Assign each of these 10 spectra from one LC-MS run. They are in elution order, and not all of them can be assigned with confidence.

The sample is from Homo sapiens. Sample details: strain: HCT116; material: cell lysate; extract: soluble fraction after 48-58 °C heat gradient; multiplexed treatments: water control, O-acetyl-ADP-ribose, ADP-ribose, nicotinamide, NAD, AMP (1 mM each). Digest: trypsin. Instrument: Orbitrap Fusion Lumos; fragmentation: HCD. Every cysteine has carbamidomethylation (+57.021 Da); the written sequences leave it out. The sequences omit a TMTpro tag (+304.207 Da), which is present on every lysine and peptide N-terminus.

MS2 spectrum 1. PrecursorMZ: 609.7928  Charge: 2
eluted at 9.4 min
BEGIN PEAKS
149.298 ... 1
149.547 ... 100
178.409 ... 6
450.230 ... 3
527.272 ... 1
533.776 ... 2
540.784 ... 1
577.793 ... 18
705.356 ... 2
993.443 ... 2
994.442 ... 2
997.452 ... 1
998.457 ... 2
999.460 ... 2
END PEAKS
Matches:
* M[Oxidation]MADSTSR 0.35
* MM[Oxidation]ADSTSR 0.25
* other 0.40
Interpreted peaks under the best match: {"577.79": "prec-CH4SO^2", "450.23": "y4", "705.36": "b4-CH4SO"}

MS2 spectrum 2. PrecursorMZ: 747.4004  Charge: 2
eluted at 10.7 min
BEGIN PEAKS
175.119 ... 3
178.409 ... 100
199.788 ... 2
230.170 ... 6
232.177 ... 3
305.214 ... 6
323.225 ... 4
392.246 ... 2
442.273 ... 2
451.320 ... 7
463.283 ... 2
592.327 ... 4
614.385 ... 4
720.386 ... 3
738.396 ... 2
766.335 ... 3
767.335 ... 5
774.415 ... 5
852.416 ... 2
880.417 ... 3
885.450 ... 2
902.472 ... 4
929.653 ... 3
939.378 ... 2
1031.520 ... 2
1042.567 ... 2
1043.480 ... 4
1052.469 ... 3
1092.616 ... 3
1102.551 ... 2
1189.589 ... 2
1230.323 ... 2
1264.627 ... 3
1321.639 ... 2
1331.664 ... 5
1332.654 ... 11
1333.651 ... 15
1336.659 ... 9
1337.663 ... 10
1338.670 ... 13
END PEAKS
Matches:
* SAEQCYK 0.99
Bond coverage: 6 of 6
Taxon: Homo sapiens
Interpreted peaks: {"451.32": "y1", "305.21": "tag ion", "774.42": "y3", "592.33": "b3", "902.47": "y4", "1043.48": "b6", "614.39": "y2", "880.42": "b5", "720.39": "b4", "392.25": "b1", "463.28": "b2", "1102.55": "y6", "852.42": "a5", "738.40": "prec-H2O^2", "1031.52": "y5", "885.45": "y4-NH3"}

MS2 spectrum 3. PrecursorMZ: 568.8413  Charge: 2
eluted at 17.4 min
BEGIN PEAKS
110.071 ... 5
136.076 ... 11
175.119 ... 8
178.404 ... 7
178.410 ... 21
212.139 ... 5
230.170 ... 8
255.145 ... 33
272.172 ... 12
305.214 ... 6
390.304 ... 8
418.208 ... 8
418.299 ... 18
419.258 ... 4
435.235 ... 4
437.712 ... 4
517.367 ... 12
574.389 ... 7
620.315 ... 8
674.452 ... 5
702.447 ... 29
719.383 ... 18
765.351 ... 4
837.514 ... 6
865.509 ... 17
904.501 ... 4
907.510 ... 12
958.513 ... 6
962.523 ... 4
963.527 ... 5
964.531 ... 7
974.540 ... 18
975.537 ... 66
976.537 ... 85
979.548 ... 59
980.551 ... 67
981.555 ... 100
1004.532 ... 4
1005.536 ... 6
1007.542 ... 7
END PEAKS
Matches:
* IVGQYPR 0.99
Bond coverage: 6 of 6
Taxon: Homo sapiens
Interpreted peaks: {"255.15": "y2-NH3", "702.45": "b4", "719.38": "y6", "418.30": "b1", "865.51": "b5", "517.37": "b2", "272.17": "y2", "136.08": "imm Y", "620.32": "y5", "418.21": "y3-NH3", "390.30": "a1", "175.12": "y1", "574.39": "b3", "837.51": "a5", "305.21": "tag ion", "674.45": "a4", "435.24": "y3"}

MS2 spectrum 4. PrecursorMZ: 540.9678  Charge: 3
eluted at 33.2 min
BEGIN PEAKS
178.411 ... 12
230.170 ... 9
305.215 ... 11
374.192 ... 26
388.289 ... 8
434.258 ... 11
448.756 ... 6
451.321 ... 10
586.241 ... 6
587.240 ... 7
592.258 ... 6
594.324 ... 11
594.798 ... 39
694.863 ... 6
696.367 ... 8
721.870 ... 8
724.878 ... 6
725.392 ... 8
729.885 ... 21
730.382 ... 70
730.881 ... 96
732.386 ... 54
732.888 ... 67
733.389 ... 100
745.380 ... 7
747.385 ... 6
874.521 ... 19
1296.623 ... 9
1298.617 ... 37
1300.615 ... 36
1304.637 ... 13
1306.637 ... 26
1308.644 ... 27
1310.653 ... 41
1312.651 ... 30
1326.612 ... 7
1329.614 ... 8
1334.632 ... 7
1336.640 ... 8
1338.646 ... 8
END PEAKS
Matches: no reliable match

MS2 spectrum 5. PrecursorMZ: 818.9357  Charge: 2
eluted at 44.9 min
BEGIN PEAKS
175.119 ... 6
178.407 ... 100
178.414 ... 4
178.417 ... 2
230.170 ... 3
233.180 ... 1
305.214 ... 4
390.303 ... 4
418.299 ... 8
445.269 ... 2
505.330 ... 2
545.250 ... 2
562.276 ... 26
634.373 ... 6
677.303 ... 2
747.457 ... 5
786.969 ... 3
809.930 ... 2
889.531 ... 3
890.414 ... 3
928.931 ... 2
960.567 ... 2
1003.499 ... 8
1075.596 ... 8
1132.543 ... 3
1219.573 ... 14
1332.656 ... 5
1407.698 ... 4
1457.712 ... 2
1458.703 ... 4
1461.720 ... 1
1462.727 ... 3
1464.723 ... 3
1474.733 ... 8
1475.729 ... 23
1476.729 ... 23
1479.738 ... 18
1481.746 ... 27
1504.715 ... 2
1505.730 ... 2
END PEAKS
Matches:
* LSELAAADNCLR 0.99
Bond coverage: 8 of 11
Taxon: Homo sapiens
Interpreted peaks: {"562.28": "y4", "1219.57": "y11", "418.30": "b1", "1075.60": "b8", "1003.50": "y9", "175.12": "y1", "634.37": "b3", "747.46": "b4", "390.30": "a1", "305.21": "tag ion", "890.41": "y8", "889.53": "b6", "1132.54": "y10", "809.93": "prec-H2O^2", "677.30": "y5", "505.33": "b2", "960.57": "b7", "545.25": "y4-NH3"}

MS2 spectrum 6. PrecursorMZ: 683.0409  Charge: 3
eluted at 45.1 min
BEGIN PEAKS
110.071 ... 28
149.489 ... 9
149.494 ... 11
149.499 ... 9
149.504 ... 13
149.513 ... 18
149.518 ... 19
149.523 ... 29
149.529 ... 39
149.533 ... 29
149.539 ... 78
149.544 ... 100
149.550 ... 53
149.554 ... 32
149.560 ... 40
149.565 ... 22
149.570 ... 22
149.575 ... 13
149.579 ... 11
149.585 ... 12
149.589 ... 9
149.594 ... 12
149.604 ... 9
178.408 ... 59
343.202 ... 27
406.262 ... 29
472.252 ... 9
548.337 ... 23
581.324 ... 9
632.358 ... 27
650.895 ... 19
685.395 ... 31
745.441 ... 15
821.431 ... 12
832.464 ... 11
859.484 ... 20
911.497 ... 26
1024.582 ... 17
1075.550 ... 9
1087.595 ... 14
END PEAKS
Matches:
* TPELNLDQFHD[Dehydrated]K 0.90
Bond coverage: 9 of 11
Taxon: Homo sapiens
Interpreted peaks: {"685.40": "y3", "406.26": "b1", "110.07": "imm H", "343.20": "y3^2", "632.36": "b3", "548.34": "y2", "859.48": "b5", "745.44": "b4", "1087.60": "b7", "821.43": "y11^2", "832.46": "y4", "472.25": "y5-NH3^2", "1075.55": "y6"}

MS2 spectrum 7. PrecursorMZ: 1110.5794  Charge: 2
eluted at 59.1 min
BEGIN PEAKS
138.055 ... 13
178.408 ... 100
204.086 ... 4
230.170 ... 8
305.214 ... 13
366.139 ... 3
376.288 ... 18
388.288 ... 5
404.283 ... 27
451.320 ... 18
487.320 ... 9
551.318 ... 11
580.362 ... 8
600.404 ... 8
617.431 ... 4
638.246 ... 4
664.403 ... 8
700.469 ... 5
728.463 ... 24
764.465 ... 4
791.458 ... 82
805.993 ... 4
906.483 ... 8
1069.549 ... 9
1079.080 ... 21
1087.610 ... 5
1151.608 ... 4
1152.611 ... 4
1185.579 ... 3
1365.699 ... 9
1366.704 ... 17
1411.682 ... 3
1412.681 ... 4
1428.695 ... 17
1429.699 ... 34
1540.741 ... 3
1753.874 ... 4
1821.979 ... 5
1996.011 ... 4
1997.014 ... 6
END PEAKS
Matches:
* VM[Oxidation]LQPFDYDPNEK 0.99
Bond coverage: 9 of 12
Interpreted peaks: {"791.46": "y4", "1429.70": "b9", "404.28": "b1", "728.46": "b4-CH4SO", "376.29": "a1", "451.32": "y1", "1428.70": "y9", "305.21": "tag ion", "551.32": "b2", "1069.55": "y6", "1365.70": "b9-CH4SO", "487.32": "b2-CH4SO", "580.36": "y2", "664.40": "b3", "600.40": "b3-CH4SO", "906.48": "y5", "1087.61": "b7-CH4SO", "638.25": "internal PFDYD", "1152.61": "b7 M+1", "1412.68": "b9-NH3", "1151.61": "b7", "1411.68": "b9-H2O"}

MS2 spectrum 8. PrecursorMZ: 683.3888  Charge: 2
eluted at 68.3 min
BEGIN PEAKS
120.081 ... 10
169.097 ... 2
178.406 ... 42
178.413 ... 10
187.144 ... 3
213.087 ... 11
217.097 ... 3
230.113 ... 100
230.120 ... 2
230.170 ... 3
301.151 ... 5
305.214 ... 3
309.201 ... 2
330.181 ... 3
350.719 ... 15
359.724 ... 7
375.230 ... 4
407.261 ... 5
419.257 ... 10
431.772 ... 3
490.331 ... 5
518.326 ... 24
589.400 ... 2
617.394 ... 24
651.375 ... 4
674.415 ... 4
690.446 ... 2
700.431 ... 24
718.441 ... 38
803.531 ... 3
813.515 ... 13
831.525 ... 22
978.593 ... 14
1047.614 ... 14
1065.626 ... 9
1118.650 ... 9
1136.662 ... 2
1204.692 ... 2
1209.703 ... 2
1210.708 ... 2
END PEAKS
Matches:
* NVVTIFSAPN 0.99
Bond coverage: 8 of 9
Interpreted peaks: {"230.11": "y2", "718.44": "b4", "617.39": "b3", "518.33": "b2", "700.43": "b4-H2O", "831.53": "b5", "1047.61": "b7-H2O", "978.59": "b6", "813.52": "b5-H2O", "213.09": "y2-NH3", "120.08": "imm F", "419.26": "b1", "1118.65": "b8-H2O", "1065.63": "b7", "301.15": "y3", "490.33": "a2", "803.53": "a5", "305.21": "tag ion", "589.40": "a3", "1136.66": "b8", "169.10": "internal AP", "690.45": "a4"}

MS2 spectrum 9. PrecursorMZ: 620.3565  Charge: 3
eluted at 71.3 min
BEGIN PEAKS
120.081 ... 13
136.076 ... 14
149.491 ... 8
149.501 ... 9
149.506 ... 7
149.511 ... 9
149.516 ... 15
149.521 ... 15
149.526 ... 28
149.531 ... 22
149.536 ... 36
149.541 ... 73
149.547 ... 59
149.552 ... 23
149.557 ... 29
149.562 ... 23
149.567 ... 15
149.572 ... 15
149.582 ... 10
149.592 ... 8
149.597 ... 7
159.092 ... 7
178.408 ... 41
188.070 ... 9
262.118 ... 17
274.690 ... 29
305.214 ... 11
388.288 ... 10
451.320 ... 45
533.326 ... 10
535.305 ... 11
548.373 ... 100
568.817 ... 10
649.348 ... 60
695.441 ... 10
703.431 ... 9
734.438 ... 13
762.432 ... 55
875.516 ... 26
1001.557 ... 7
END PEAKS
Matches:
* TENLLGS[Dehydrated]YFPK 0.85
* other 0.15
Bond coverage: 8 of 10
Taxon: Homo sapiens
Interpreted peaks: {"548.37": "y2", "649.35": "b3", "762.43": "b4", "451.32": "y1", "274.69": "y2^2", "875.52": "b5", "136.08": "imm Y", "120.08": "imm F", "734.44": "a4", "305.21": "tag ion", "535.31": "b2", "695.44": "y3", "1001.56": "b7"}

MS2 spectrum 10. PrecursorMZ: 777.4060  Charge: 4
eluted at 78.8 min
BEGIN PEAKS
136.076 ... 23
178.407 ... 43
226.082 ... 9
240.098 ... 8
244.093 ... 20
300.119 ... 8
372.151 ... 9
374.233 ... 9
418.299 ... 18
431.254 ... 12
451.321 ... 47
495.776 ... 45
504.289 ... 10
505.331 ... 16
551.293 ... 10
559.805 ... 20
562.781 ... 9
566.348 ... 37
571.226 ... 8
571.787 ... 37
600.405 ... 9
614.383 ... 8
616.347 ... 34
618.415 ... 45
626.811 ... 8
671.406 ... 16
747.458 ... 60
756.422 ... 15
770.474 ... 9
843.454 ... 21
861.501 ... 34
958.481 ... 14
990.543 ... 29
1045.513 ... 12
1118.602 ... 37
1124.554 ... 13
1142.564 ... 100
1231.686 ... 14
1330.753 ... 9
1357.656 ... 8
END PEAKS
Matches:
* ISIENEQLVIGSYSQ[Deamidated]PSDSWDK at M+2 0.80
* ISIENEQLVIGSYSQPSDSWDK at M+3 0.10
Taxon: Homo sapiens
Interpreted peaks under the best match: {"747.46": "b4", "451.32": "y1", "618.42": "b3", "566.35": "y2", "1118.60": "b7", "861.50": "b5", "990.54": "b6", "136.08": "imm Y", "244.09": "internal EN", "418.30": "b1", "505.33": "b2", "1231.69": "b8", "600.41": "b3-H2O", "372.15": "internal NEQ", "226.08": "internal EN-H2O", "1330.75": "b9", "300.12": "internal PSD"}